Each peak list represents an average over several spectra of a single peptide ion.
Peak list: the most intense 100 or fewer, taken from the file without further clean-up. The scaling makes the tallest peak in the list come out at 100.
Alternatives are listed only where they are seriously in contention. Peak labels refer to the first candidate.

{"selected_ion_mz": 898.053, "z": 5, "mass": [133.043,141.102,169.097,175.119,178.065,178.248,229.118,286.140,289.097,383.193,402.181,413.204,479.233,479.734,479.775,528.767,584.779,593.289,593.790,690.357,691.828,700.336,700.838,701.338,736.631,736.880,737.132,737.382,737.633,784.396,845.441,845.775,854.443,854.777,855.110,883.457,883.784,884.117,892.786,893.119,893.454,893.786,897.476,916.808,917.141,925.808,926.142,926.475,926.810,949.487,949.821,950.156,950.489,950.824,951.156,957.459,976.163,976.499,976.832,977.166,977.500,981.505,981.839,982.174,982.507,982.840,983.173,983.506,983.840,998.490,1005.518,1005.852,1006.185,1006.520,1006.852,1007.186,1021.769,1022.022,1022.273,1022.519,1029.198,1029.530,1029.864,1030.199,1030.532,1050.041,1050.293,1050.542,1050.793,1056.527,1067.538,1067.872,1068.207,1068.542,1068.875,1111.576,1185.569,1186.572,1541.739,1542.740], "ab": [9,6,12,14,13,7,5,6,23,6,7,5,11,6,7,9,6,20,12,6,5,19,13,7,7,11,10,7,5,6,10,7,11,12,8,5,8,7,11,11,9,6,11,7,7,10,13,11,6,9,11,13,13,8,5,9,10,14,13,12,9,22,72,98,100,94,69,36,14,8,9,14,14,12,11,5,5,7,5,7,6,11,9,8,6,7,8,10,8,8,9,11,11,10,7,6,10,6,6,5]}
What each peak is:
y(1) 175.12
y(8)++ 479.78
y(22)+++ 883.46
b(2) 289.10
b(3) 402.18
b(8) 957.46
b(8)++ 479.23
b(9) 1056.53
b(9)++ 528.77
b(10) 1185.57
b(10)++ 593.29
b(12)++ 700.34
b(14) 1541.74
b(7)-H2O++ 413.20
b(10)-NH3++ 584.78
b(12)-NH3++ 691.83
a(1) 133.04
internal-LGD 286.14
b(8)++ 13C 479.73
b(10)++ 13C 593.79
b(12)++ 13C 700.84
b(12)++ 13C2 701.34
y(22)+++ 13C 883.78
y(22)+++ 13C2 884.12
b(10) 13C 1186.57
b(14) 13C 1542.74
Hits:
- C(+57.02)QLGDRLNVEVDAAPTVDLNQVLNETRSQYEALVETNRR	90%
Modified residues: carbamidomethylation on C1
Formula: C187H309N59O67S
Theoretical neutral mass: 4485.2307 Da
Matched intensity: 18%
Backbone bonds with an ion: 10 of 38
Source protein: Keratin, type I cuticular Ha3-I (KRT33A, O76009)
Location: 203-241

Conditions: The sample was prepared from Homo sapiens. Peptide fragmentation: HCD.